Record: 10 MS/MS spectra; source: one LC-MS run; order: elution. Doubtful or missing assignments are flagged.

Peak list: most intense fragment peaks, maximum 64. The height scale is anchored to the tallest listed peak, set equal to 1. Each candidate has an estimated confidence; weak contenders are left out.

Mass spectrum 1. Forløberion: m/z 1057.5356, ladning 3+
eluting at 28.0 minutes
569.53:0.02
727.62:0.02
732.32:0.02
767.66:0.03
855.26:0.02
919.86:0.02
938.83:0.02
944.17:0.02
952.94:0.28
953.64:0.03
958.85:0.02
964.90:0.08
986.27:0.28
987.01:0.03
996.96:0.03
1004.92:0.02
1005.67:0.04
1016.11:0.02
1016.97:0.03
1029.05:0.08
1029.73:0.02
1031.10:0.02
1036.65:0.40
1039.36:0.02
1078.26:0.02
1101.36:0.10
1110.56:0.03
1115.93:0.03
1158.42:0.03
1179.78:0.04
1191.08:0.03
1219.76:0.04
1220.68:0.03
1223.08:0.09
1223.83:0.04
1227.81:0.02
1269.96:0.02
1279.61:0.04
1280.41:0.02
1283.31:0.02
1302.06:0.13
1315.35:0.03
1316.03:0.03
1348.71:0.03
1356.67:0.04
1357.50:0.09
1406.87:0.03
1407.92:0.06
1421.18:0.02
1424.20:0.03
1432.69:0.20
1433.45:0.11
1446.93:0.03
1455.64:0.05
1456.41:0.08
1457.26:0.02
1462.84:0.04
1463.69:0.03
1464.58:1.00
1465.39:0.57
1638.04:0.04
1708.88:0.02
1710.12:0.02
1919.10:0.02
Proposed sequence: SKPTQANPQGGISNQEAPIHVSNVM(ox)PLDPK - 90%
Calculated mass: 3169.5826 Da; Intensity explained: 47%; Cleavages seen: 12 of 29; From protein: Large ribosomal subunit protein uL24 (rplX, P0CI78); Organism: Bacillus subtilis
Fragment annotation:
569.53	y(5)
1115.93	y(10)
1462.84	y(13)
767.66	y(14)++
996.96	y(18)++
1223.08	y(23)++
1315.35	y(25)++
986.27	y(28)+++
727.62	b(7)
1179.78	b(12)
1638.04	b(16)
1708.88	b(17)
855.26	b(17)++
1919.10	b(19)
1078.26	b(21)++
1302.06	b(25)++
1406.87	b(27)++
1464.58	b(28)++
1101.36	y(21)-H2O++
952.94	y(17)++ or b(9)
1463.69	y(13) 13C

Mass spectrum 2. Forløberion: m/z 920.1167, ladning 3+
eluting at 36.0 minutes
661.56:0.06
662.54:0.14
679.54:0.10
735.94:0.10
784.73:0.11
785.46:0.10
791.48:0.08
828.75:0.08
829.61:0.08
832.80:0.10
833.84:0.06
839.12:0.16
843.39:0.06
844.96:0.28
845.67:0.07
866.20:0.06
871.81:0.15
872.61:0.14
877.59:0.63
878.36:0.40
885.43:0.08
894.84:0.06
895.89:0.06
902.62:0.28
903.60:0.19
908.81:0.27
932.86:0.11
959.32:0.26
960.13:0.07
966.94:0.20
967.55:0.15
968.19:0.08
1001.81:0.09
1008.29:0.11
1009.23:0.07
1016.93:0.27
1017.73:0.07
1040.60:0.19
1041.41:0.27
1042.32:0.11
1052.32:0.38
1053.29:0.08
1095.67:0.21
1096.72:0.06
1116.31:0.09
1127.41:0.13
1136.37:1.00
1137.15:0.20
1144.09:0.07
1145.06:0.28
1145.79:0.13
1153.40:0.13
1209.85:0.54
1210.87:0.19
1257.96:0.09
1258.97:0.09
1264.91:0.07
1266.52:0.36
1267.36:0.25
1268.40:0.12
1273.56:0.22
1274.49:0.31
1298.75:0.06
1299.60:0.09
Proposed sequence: LILNDSTN(deam)TESGYVSNQTRTDLMGK - 50%; else LILNDSTNTESGYVSNQ(deam)TRTDLMGK - 10%; else LILNDSTNTESGYVSN(deam)QTRTDLMGK - 10%; else LILNDSTNTESGYVSNQTRTDLMGK with an M+1 precursor - 5%; else none of these - 25%
Fragment annotation for the leading candidate:
785.46	y(14)++
1001.81	y(18)++
1052.32	y(19)++
1095.67	y(20)++
1153.40	y(21)++
1209.85	y(22)++
1266.52	y(23)++
844.96	y(23)+++
1144.09	y(21)-H2O++

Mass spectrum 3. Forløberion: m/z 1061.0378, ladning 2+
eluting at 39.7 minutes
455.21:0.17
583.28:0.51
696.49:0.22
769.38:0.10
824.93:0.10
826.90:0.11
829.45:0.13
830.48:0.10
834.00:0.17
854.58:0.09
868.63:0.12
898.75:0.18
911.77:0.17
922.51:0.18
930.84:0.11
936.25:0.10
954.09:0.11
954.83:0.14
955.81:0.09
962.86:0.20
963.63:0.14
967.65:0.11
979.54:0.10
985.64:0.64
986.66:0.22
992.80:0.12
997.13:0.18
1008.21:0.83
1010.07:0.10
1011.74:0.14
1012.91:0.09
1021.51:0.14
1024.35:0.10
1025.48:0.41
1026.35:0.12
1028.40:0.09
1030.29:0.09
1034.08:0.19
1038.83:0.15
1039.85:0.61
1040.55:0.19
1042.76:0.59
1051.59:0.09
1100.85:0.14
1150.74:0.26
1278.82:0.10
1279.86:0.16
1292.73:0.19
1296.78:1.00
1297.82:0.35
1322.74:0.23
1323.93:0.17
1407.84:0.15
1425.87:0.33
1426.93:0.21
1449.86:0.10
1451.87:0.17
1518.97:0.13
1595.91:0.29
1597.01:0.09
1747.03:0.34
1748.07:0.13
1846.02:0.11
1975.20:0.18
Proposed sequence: (+26)-AVEEAGIEPVDRPEIDVEK - 85%; else none of these - 15%
Calculated mass: 2120.0637 Da; Intensity explained: 47%; Cleavages seen: 14 of 18; From protein: Trigger factor (tig, P80698); Organism: Bacillus subtilis
Fragment annotation:
829.45	y(7)
985.64	y(8)
1296.78	y(11)
1425.87	y(12)
1595.91	y(14)
834.00	y(15)++
898.75	y(16)++
455.21	b(4)
583.28	b(6)
696.49	b(7)
922.51	b(9)
1021.51	b(10)
1292.73	b(12)
1518.97	b(14)
1747.03	b(16)
1846.02	b(17)
1975.20	b(18)
967.65	y(8)-H2O
1407.84	y(12)-H2O
954.09	y(17)-H2O++
986.66	y(8) 13C
1297.82	y(11) 13C
1426.93	y(12) 13C
1597.01	y(14) 13C
1748.07	b(16) 13C

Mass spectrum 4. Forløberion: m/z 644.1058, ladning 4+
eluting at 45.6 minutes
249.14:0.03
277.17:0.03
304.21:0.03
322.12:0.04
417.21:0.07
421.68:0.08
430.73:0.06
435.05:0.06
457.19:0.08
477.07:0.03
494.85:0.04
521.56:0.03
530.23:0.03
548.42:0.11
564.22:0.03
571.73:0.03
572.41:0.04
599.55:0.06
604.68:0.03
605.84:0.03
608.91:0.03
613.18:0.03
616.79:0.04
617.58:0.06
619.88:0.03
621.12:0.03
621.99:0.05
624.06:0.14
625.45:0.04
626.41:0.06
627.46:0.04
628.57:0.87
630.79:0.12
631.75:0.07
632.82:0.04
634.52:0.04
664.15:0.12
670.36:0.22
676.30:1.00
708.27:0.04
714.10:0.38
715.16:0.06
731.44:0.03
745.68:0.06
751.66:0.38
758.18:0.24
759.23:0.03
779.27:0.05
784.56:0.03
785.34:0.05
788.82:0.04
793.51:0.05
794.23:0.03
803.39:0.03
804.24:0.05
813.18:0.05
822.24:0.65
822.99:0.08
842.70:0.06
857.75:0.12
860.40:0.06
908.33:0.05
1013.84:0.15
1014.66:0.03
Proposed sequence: (cam)-YTLLPNTAGASTAEEAVRIARLAK - 70%; else none of these - 30%
Fragment annotation:
628.57	y(11)++
664.15	y(12)++
758.18	y(14)++
793.51	y(15)++
822.24	y(16)++
857.75	y(17)++
1013.84	y(20)++
676.30	y(20)+++
751.66	y(22)+++
322.12	b(2)
435.05	b(3)
860.40	b(7)
624.06	b(12)++
417.21	b(3)-H2O
548.42	b(4) or y(16)+++
670.36	y(20)-H2O+++ or y(20)-NH3+++
714.10	y(21)+++ or y(13)++

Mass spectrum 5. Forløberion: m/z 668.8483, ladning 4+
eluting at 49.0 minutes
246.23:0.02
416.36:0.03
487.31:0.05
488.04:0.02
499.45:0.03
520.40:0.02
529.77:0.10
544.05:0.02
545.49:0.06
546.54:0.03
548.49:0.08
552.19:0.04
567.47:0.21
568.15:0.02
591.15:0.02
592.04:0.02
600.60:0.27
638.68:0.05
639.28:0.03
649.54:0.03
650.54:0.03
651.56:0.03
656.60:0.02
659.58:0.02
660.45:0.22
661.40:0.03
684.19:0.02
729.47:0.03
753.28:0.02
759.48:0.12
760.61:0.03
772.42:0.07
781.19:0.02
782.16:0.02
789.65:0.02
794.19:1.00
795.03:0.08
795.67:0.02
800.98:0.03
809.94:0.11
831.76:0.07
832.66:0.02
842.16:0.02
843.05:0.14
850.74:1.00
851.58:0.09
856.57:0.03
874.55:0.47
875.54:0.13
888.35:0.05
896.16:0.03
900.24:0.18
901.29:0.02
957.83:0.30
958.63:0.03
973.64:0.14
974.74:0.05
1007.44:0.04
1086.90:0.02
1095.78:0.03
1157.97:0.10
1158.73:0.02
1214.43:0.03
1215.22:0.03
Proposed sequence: (cam)-LRPFLLRDGGDC(cam)ELVDVDEGIVK - 30%; else LRPFLLRD(cam)GGDC(cam)ELVDVDEGIVK - 15%; else LRPFLLRDGGD(cam)C(cam)ELVDVDEGIVK - 5%; else none of these - 50%
The fragments leave the site open.
Fragment annotation for the leading candidate:
246.23	y(2)
416.36	y(4)
545.49	y(5)
660.45	y(6)
759.48	y(7)
874.55	y(8)
973.64	y(9)
649.54	b(11)++
729.47	b(12)++
794.19	b(13)++
529.77	b(13)+++
850.74	b(14)++
567.47	b(14)+++
900.24	b(15)++
600.60	b(15)+++
957.83	b(16)++
1157.97	b(20)++
1214.43	b(21)++
809.94	b(21)+++
843.05	b(22)+++
856.57	y(8)-H2O
661.40	y(6) 13C
760.61	y(7) 13C
875.54	y(8) 13C
974.74	y(9) 13C

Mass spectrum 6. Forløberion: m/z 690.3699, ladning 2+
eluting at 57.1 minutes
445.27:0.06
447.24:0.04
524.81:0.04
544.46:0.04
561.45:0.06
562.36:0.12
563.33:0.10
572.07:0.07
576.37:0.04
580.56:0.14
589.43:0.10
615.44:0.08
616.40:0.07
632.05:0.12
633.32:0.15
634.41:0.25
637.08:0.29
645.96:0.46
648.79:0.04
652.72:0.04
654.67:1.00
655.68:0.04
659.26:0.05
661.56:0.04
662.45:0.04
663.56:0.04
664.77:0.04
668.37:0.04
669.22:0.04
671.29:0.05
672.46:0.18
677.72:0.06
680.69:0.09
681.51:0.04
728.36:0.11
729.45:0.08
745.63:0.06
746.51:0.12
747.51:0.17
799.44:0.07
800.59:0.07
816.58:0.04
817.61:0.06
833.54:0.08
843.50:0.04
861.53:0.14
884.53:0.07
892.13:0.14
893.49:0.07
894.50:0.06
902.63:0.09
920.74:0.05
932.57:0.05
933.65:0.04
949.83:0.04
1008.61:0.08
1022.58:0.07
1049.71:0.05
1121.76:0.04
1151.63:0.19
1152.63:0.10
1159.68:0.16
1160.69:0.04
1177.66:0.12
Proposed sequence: EELFNLRFQLA - 99%
Calculated mass: 1378.7245 Da; Intensity explained: 34%; Cleavages seen: 9 of 10; From protein: Large ribosomal subunit protein uL29 (rpmC, P12873); Organism: Bacillus subtilis
Fragment annotation:
634.41	y(5)
747.51	y(6)
861.53	y(7)
1008.61	y(8)
1121.76	y(9)
561.45	y(9)++
633.32	b(5)
746.51	b(6)
902.63	b(7)
1049.71	b(8)
1177.66	b(9)
589.43	b(9)++
645.96	b(10)++
843.50	y(7)-H2O
728.36	b(6)-H2O
884.53	b(7)-H2O
1159.68	b(9)-H2O

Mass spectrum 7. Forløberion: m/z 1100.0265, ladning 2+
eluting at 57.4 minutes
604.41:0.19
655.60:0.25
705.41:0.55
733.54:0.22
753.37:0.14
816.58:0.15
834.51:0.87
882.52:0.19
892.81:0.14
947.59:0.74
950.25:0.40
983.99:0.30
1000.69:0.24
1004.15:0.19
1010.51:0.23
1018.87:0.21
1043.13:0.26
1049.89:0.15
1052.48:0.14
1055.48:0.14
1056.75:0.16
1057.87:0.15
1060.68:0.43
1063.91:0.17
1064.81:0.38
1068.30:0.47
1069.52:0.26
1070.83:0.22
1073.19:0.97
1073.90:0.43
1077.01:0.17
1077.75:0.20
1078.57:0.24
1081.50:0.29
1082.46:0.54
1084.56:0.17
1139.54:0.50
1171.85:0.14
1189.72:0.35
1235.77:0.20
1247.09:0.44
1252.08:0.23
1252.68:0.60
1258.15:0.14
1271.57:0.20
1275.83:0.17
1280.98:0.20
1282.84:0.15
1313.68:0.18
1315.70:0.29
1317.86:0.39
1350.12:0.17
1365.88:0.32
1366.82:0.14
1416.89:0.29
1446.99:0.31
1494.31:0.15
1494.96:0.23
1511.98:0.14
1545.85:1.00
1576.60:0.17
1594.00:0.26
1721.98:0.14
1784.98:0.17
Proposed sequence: (cam)-AAYDQFEQELLETSQELK - 45%; else AAYD(cam)QFEQELLETSQELK - 20%; else none of these - 35%
The fragments leave the site open.
Fragment annotation for the leading candidate:
604.41	y(5)
705.41	y(6)
834.51	y(7)
947.59	y(8)
1060.68	y(9)
1189.72	y(10)
1317.86	y(11)
1446.99	y(12)
1594.00	y(13)
1721.98	y(14)
1000.69	y(16)++
753.37	b(6)
882.52	b(7)
1010.51	b(8)
1139.54	b(9)
1252.68	b(10)
816.58	y(7)-H2O

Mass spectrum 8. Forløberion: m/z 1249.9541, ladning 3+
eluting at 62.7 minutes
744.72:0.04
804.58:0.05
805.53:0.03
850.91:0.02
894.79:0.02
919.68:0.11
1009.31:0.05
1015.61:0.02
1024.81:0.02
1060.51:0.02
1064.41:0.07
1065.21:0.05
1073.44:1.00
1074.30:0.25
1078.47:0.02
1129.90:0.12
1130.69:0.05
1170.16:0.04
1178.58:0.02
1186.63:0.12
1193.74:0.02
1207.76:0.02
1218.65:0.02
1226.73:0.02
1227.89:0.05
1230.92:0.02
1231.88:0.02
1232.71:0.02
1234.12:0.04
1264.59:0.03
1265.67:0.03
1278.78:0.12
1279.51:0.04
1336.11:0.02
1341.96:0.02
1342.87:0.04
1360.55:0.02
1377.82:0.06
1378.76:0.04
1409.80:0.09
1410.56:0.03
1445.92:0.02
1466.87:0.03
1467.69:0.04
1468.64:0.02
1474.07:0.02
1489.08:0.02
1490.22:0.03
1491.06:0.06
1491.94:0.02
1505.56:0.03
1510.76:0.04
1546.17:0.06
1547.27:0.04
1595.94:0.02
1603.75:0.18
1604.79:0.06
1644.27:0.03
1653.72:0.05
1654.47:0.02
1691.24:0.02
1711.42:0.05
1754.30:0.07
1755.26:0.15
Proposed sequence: (cam)-AISDVDASDFDALLIPGGFSPDLLRADDRPGEFAK - 30%; else none of these - 70%
Fragment annotation:
804.58	y(7)
919.68	y(8)
744.72	y(13)++
1073.44	y(20)++
1129.90	y(21)++
1336.11	y(25)++
1466.87	y(27)++
1546.17	y(29)++
1603.75	y(30)++
1193.74	b(11)
1377.82	b(13)
805.53	y(7) 13C
1378.76	b(13) 13C

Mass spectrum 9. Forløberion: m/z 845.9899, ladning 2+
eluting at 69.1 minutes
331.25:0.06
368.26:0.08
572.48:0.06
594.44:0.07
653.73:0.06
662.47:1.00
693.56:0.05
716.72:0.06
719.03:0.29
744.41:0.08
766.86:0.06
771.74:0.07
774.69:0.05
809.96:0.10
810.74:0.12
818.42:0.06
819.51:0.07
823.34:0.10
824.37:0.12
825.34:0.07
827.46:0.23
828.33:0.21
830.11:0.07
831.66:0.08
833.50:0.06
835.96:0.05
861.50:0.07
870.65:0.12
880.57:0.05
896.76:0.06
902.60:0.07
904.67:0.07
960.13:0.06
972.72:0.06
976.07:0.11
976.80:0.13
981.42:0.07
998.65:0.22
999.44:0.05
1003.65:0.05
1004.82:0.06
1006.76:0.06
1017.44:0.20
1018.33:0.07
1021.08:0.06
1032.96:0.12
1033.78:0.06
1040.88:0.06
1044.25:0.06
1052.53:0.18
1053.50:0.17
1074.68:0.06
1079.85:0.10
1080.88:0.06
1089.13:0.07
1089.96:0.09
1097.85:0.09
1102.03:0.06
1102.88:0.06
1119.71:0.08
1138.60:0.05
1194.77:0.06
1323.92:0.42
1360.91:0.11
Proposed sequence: (+26)-VELPEVQNAIQIALK - 85%; else none of these - 15%
Calculated mass: 1689.9665 Da; Intensity explained: 39%; Cleavages seen: 8 of 14; From protein: Nucleotide-binding protein BSU11020 (yitK, O06746); Organism: Bacillus subtilis
Fragment annotation:
331.25	y(3)
572.48	y(5)
870.65	y(8)
998.65	y(9)
1097.85	y(10)
1323.92	y(12)
662.47	y(12)++
719.03	y(13)++
368.26	b(3)
594.44	b(5)
693.56	b(6)
1006.76	b(9)
1119.71	b(10)
1360.91	b(12)

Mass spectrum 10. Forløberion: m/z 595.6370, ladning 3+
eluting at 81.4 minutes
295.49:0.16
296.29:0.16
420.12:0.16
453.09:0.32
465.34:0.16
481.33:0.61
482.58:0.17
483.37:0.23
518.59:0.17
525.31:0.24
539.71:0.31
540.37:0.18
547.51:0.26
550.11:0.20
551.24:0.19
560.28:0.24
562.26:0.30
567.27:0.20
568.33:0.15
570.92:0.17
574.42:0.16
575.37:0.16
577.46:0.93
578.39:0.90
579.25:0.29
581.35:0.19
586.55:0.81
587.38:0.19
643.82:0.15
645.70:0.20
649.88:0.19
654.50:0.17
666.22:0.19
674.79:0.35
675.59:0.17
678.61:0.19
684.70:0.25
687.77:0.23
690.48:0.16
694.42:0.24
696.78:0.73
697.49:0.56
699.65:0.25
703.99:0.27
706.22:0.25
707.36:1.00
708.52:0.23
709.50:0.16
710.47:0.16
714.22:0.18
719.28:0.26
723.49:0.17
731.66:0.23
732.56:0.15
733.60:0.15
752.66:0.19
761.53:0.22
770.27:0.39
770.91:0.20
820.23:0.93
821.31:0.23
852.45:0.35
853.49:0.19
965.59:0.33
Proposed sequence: (+26)-FFEEIC(cam)LLDQAFVK - 70%; else none of these - 30%
Fragment annotation:
707.36	y(6)
547.51	y(9)++
852.45	b(6)
965.59	b(7)
483.37	b(7)++
539.71	b(8)++
696.78	b(11)++
770.27	b(12)++
820.23	b(13)++ or y(7)
708.52	y(6) 13C
853.49	b(6) 13C

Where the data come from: The analysed material came from Bacillus subtilis subsp. subtilis str. 168. Proteins were proteolysed with trypsin. Spectra were acquired by CID fragmentation. Fragment tolerance: 0.5 m/z.